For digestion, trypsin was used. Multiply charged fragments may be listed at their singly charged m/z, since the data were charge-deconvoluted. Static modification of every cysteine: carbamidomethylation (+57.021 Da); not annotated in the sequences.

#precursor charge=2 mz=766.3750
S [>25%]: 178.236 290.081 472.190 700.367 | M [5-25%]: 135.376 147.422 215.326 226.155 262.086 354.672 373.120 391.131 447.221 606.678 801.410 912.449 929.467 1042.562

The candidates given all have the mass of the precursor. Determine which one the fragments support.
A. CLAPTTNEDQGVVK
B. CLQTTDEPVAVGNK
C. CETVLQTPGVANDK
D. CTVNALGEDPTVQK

C; CETVLQTPGVANDK. Matched b and y ions per candidate: 0 for A, 0 for B, 7 for C and 1 for D.

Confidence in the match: 99%
Ion assignments: y4 at 447.22, y7 at 700.37, y8 at 801.41, y9 at 929.47, y10 at 1042.56, b2 at 290.08, b3 at 391.13, y9-NH3 at 912.45, b3-H2O at 373.12, b4-H2O at 472.19, a2 at 262.09